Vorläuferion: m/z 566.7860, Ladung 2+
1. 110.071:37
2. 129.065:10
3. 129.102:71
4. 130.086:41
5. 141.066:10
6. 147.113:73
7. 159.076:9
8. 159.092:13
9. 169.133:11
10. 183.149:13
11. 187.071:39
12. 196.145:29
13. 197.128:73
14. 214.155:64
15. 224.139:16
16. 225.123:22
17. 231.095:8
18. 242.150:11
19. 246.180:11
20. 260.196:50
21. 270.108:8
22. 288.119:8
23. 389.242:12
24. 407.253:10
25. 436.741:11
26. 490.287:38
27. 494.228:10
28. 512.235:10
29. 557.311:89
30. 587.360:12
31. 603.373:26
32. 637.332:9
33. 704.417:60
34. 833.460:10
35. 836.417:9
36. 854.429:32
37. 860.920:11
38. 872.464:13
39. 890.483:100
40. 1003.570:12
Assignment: SLHDALC[Trioxidation]VVK
How sure: 40%
Observed mass: 1131.557 Da
Peak assignments: 110.071 imm(H); 129.102 y1-H2O; 130.086 y1-NH3; 147.113 y1; 246.180 y2; 637.332 b6

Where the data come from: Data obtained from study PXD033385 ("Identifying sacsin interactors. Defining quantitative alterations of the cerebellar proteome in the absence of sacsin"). The study covers Homo sapiens and Mus musculus. Conditions of this sample: strain: C57BL/6; material: cerebellum; genotype: Sacs knockout; extract: whole tissue lysate (8 M urea); method: Orbitrap Exploris 480. Digestion: trypsin. These are HCD spectra.